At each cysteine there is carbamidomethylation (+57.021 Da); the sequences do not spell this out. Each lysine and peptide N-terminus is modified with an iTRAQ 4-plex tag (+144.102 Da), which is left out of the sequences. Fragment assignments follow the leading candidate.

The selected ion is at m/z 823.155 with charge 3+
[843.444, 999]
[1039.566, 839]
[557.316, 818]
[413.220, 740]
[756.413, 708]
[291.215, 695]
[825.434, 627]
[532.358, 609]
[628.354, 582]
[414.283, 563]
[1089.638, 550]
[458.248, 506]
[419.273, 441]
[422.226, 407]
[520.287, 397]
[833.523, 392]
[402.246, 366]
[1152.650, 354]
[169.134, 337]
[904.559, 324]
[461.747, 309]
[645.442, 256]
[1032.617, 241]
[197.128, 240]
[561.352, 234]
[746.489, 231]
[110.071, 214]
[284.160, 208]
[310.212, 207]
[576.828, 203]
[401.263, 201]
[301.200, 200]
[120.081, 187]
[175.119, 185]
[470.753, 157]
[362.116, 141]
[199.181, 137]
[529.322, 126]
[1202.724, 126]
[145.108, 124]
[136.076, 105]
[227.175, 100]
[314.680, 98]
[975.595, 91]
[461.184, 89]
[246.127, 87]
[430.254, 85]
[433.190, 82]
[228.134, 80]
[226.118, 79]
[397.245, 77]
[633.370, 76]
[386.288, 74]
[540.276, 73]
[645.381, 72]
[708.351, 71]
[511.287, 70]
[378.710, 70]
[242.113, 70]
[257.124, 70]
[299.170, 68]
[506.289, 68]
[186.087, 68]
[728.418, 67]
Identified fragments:
145.108 → tag ion
169.134 → internal PV-28
186.087 → internal GGA
197.128 → internal PV
199.181 → internal LL-28
227.175 → internal LL
228.134 → internal QV
257.124 → internal GGAA
284.160 → internal SPV
291.215 → y1
299.170 → internal AQV
310.212 → internal PVL
397.245 → internal SPVL
401.263 → y2-18
402.246 → y2-17
419.273 → y2
430.254 → a3
458.248 → b3
529.322 → a4
532.358 → y3
557.316 → b4
628.354 → b5
645.442 → y4
728.418 → a6
746.489 → y5
756.413 → b6
825.434 → b7-18
833.523 → y6
843.444 → b7
904.559 → y7
975.595 → y8
1032.617 → y9
1039.566 → b9
1089.638 → y10
1152.650 → b10
1202.724 → y11
Proposed peptides:
  NAQVAQSPVLLLGGAASTLLQK, confident
Formula: C104[13C]6H191N29[15N]2O32; Calculated monoisotopic mass: 2466.4413 Da; Matched intensity: 70%; Cleavages seen: 18 of 21; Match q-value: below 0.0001; Protein's organism: Mus musculus; Neutral mass: 2466.443 Da

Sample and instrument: Source organism: Mus musculus. Conditions of this sample: material: sperm; itraq mix: Cmtm4 knockout and wild type. Protein digestion was performed with trypsin. The instrument in this experiment was Q Exactive.